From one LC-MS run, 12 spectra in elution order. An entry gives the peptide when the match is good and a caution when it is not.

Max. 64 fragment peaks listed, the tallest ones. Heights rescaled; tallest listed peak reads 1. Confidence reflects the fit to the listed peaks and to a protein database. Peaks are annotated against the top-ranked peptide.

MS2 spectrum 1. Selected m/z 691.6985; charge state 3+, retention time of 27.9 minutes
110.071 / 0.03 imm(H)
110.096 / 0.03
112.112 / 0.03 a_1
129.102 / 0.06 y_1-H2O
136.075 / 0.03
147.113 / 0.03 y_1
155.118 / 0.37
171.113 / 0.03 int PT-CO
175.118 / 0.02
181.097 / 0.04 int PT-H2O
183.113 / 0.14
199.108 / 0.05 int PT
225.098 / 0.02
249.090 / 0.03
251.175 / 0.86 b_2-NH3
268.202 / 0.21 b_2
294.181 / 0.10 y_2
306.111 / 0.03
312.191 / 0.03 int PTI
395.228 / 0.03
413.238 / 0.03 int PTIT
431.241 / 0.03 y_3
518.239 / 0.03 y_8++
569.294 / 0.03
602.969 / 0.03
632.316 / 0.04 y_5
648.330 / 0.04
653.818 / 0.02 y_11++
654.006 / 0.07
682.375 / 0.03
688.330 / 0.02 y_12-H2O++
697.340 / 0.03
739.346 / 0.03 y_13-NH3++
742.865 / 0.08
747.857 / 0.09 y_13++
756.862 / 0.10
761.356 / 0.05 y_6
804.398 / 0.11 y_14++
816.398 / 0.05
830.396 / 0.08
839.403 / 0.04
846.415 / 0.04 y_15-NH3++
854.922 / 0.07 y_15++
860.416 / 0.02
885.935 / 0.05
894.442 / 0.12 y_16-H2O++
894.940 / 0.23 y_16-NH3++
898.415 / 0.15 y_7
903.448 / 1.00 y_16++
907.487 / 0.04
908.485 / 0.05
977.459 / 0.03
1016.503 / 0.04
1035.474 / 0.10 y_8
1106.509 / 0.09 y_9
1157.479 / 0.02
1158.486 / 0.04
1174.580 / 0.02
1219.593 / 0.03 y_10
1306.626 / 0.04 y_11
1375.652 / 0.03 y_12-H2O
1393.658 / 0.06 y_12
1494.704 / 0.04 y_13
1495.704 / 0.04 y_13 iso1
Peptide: [Delta:H(2)C(2)]-IKPTITSSLAHHESNHFK - 0.40

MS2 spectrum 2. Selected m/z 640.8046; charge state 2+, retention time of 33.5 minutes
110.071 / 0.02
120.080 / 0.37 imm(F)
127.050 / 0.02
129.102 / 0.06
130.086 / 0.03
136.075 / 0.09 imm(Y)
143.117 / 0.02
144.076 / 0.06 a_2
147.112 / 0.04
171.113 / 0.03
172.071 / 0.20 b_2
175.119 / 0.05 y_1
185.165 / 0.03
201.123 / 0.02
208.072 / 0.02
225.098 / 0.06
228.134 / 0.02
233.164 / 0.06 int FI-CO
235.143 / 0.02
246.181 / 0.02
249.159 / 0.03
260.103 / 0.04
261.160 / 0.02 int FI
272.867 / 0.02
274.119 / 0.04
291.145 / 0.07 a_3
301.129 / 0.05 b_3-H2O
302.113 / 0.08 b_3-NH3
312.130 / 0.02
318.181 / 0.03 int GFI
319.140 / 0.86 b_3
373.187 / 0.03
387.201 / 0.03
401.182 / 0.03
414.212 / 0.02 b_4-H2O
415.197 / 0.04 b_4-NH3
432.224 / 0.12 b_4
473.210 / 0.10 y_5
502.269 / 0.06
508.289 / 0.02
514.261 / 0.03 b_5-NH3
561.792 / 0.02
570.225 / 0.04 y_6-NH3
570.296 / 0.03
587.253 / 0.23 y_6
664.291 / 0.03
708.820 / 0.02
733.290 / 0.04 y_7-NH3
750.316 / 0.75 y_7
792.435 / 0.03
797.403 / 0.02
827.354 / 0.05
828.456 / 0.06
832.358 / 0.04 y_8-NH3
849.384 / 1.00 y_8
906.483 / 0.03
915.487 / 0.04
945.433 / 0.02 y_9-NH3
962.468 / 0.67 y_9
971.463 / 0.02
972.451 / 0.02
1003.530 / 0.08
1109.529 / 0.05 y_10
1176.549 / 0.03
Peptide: NGFIVYNGD[Dehydrated]GSR - 0.60 / NGFIVYNGDGS[Dehydrated]R - 0.30
Positional isomers that this scan does not fully resolve.

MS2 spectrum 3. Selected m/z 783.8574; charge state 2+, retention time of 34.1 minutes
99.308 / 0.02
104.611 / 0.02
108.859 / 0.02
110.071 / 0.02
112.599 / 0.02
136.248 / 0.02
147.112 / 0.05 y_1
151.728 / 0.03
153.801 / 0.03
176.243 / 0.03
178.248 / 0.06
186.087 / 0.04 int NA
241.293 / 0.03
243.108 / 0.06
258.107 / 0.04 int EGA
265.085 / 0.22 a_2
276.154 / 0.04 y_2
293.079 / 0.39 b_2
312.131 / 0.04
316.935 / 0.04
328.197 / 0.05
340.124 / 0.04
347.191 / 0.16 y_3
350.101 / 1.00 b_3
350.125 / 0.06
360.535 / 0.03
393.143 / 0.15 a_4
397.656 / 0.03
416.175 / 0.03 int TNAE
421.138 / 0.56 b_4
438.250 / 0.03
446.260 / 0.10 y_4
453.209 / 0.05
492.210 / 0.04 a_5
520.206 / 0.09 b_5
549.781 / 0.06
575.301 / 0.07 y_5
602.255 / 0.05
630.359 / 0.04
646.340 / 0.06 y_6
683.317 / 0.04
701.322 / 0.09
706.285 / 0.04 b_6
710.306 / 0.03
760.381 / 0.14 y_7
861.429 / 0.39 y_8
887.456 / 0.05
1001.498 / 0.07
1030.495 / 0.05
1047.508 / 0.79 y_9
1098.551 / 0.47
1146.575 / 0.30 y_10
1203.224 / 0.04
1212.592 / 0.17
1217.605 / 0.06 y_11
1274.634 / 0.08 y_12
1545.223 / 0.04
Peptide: M[Dioxidation]EGAVWTNAEVAEK - 0.85
Formula: C66H103N17O25S; Monoisotopic mass: 1565.7032 Da; Order taken from the database: M1-E2

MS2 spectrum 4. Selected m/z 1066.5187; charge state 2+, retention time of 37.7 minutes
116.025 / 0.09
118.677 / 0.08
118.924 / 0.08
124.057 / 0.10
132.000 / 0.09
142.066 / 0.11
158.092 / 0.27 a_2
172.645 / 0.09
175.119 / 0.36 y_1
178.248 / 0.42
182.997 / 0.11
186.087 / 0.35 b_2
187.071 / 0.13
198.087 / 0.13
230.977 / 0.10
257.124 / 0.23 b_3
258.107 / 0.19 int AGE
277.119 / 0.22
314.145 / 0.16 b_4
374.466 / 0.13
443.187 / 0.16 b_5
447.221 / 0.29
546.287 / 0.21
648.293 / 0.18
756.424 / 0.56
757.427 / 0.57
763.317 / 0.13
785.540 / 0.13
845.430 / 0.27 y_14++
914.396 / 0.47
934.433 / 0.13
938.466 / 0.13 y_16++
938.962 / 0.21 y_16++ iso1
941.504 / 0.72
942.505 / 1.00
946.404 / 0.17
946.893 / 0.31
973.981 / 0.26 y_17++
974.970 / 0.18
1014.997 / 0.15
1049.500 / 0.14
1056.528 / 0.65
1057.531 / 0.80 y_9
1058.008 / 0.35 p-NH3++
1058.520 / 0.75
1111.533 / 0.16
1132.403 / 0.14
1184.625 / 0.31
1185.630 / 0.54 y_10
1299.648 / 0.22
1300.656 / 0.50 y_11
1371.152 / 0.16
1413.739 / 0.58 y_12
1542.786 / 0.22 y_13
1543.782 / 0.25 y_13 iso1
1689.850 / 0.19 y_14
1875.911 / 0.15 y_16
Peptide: NAAGEFELDKNGQP[Oxidation]IVEER - 0.65

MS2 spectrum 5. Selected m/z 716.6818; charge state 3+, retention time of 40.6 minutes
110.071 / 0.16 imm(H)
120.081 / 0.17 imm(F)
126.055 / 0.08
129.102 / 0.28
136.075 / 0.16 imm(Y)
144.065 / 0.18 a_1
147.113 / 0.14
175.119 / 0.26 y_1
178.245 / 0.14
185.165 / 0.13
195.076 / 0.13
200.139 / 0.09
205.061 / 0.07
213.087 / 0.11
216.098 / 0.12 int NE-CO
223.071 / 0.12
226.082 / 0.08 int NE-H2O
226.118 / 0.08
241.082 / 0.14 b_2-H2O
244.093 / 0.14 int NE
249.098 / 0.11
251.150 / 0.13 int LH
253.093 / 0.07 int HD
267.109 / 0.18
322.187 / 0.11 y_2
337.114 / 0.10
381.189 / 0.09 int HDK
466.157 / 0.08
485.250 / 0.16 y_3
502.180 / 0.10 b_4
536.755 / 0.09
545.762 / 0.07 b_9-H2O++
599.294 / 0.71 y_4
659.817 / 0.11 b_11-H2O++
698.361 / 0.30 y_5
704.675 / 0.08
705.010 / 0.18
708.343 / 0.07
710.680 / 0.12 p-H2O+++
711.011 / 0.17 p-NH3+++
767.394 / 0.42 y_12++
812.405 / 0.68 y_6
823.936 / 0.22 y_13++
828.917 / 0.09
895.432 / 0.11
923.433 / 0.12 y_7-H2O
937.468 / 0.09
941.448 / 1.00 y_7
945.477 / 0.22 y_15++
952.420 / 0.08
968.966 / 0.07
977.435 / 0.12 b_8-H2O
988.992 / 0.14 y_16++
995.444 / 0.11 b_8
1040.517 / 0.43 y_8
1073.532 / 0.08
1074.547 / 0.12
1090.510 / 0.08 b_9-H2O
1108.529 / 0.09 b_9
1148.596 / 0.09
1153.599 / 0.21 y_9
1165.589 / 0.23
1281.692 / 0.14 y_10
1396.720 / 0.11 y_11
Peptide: [Acetyl]-ESNELHDKLVENVNYFR - 0.90
Formula: C94H142N26O32; Monoisotopic mass: 2147.0283 Da; Order taken from the database: N3-E4

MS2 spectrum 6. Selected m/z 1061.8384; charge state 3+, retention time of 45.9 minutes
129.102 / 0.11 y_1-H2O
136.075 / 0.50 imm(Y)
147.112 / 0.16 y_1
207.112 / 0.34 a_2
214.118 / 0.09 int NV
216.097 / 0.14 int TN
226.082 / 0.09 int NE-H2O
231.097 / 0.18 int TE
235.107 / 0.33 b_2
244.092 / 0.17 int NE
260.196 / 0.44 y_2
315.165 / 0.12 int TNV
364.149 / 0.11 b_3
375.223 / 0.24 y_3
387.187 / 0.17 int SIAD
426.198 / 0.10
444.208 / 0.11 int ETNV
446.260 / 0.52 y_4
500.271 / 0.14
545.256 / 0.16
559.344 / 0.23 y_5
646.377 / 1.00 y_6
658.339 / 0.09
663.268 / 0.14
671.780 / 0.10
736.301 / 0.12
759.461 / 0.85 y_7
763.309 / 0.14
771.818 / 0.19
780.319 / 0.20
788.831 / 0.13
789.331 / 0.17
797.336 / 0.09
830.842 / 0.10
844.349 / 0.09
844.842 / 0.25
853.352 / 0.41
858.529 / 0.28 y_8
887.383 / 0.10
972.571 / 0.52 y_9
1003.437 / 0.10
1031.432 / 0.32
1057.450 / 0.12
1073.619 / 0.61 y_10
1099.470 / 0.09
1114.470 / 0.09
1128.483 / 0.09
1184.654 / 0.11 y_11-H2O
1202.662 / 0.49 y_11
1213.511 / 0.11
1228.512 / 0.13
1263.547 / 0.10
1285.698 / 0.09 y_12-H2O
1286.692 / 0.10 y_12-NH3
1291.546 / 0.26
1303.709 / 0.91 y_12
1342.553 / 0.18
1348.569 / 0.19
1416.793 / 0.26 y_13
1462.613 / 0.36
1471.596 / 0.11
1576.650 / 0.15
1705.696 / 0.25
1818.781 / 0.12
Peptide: YAEIDEAMPAPYGN[Deamidated]NELTETNVISIADLK at M+1 - 0.50 / YAEIDEAMPAPYGNN[Deamidated]ELTETNVISIADLK at M+1 - 0.40

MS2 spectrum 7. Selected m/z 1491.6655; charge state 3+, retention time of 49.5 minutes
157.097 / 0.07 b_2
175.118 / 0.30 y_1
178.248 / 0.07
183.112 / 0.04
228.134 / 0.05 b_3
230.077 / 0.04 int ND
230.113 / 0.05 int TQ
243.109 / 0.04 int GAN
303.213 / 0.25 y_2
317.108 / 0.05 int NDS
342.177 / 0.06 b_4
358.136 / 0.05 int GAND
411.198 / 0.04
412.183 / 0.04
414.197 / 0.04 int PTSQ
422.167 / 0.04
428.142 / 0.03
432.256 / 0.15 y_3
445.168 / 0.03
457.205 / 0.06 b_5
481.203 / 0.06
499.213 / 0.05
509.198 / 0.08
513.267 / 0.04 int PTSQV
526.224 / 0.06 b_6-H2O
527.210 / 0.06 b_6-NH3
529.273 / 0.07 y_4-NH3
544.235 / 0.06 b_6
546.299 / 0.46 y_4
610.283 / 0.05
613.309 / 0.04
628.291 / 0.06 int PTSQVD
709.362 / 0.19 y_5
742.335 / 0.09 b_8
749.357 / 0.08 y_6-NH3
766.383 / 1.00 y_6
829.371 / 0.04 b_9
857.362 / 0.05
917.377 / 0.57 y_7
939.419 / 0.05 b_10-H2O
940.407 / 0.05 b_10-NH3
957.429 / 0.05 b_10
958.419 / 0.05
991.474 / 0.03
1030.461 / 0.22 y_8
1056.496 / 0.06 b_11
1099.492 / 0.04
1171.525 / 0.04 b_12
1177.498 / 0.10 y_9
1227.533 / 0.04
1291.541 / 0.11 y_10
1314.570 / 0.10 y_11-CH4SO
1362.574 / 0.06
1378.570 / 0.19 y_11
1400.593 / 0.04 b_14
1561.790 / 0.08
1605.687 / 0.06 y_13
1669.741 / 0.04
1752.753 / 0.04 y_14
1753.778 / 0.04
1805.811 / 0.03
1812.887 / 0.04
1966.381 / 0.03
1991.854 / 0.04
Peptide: VGANDSPTSQVDNDNKYWITQGQAMFNLSNM[Oxidation]LC[Trioxidation]GYNEKR - 0.90
Formula: C187H286N54O68S3; Monoisotopic mass: 4471.9744 Da; Order taken from the database: V1-G2, P7-T8, N13-D14, N15-M25, N27-L28

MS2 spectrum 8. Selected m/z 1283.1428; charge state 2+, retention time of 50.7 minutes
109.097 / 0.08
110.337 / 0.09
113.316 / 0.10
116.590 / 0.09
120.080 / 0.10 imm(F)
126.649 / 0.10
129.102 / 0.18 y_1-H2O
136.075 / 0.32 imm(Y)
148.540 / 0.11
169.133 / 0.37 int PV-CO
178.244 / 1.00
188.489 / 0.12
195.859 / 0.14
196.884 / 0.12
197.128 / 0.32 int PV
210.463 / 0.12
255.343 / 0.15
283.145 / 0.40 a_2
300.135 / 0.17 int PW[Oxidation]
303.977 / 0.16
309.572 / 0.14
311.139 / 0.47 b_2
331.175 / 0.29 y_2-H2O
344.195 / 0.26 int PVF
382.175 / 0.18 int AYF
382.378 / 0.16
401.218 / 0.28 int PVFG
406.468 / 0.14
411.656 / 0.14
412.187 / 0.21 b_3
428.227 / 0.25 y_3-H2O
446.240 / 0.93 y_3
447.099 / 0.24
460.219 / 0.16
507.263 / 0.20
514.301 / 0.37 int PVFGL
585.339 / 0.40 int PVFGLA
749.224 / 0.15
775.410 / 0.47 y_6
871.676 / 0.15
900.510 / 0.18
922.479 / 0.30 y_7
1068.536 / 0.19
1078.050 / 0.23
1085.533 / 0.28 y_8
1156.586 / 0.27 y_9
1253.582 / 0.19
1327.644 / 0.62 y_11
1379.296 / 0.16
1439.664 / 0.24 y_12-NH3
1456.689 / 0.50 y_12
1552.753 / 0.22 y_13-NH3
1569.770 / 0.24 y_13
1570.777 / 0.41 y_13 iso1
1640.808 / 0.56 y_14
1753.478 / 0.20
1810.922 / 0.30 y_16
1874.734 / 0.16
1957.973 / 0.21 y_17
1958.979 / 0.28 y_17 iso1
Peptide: YFTPVFGLAIEGNAYFSNKPW[Oxidation]K - 0.70

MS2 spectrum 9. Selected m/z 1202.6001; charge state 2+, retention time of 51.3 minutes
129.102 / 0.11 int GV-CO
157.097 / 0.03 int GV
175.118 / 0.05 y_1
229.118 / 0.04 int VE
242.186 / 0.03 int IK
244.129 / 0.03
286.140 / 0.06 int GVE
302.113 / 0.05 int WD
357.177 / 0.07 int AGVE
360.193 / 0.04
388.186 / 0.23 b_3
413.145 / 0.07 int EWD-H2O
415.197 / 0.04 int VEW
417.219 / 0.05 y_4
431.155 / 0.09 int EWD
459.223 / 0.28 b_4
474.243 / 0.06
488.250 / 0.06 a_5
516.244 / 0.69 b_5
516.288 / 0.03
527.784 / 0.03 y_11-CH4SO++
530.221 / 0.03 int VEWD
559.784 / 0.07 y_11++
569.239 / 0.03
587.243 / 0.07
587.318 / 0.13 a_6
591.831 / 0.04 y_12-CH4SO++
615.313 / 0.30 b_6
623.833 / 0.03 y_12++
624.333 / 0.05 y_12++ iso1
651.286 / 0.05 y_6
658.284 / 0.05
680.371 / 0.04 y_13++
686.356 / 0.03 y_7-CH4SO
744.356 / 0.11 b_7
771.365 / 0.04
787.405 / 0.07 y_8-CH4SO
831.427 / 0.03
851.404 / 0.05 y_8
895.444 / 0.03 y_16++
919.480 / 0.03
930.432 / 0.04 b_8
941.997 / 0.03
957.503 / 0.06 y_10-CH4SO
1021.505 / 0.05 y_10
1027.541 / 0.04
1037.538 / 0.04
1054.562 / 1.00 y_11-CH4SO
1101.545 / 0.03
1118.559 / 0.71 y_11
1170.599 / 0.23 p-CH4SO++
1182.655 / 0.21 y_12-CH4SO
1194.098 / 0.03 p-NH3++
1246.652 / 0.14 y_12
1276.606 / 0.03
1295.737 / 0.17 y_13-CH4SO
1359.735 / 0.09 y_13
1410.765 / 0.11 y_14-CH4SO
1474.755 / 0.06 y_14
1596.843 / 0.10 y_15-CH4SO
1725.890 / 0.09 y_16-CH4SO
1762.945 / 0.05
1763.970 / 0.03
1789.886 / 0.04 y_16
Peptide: [Glu->pyro-Glu]-EYLAGVEWDIKPGITVSM[Oxidation]GGQR - 0.75

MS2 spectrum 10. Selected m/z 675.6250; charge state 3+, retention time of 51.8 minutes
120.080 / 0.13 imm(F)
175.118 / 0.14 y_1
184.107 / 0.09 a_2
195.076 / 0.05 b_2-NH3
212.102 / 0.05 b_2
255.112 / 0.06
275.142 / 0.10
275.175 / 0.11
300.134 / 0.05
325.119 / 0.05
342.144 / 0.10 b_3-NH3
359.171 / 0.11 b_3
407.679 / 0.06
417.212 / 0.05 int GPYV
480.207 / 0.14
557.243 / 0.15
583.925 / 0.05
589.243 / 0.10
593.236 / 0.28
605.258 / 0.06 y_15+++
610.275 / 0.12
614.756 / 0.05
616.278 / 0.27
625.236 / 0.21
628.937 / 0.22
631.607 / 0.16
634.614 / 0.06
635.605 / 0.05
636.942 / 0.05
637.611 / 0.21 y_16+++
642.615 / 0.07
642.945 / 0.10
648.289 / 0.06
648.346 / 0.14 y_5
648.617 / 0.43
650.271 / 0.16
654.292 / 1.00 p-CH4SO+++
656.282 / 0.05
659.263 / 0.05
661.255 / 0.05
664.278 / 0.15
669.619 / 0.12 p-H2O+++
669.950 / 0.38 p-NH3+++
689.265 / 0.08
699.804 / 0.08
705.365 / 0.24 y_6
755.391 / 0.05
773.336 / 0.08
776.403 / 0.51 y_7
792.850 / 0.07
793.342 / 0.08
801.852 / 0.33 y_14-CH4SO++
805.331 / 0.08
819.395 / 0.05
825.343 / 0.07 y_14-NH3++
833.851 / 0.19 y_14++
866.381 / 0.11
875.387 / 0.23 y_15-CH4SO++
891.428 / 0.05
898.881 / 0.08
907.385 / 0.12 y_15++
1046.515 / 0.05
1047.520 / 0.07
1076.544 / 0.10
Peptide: NPFGFWSIM[Oxidation]DAGPYVNR plus a calcium ion in place of two protons (+37.947 Da), site not determined - 0.30 / NPFGFW[Oxidation]SIMDAGPYVNR with a calcium ion in place of two protons (+37.947 Da); the site is not settled - 0.10
Positional isomers that this scan does not fully resolve.

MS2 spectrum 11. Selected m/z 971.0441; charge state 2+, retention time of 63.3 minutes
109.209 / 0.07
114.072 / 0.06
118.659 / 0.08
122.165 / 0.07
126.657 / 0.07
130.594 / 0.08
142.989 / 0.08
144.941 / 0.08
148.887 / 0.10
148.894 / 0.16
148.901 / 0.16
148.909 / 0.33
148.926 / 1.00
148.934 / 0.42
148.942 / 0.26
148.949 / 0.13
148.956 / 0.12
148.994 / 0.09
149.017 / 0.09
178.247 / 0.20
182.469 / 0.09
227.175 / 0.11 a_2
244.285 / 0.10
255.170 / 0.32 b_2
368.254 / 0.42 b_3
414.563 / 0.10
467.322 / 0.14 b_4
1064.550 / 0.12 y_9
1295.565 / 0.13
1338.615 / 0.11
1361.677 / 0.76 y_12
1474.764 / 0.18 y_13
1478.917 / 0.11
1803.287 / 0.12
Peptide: [Acetyl]-VLLVLPEAQNNVYLSAR - 0.35

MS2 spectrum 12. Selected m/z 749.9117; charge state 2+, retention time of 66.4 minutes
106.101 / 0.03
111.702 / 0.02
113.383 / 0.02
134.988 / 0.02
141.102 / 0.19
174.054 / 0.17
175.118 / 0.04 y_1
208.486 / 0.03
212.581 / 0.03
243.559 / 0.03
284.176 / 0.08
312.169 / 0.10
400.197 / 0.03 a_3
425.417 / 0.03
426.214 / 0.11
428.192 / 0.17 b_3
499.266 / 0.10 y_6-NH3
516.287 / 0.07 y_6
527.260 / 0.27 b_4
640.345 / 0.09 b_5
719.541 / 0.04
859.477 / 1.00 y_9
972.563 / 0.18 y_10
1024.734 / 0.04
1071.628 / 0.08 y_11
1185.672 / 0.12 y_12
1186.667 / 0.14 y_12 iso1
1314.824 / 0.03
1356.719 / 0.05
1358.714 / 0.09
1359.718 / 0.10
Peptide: [Formyl]-VWNVIPFVGAGVGR - 0.40

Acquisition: Sample species: Prevotella intermedia ATCC 25611 = DSM 20706. Protease used: trypsin. The peptides were measured on Orbitrap Fusion Lumos.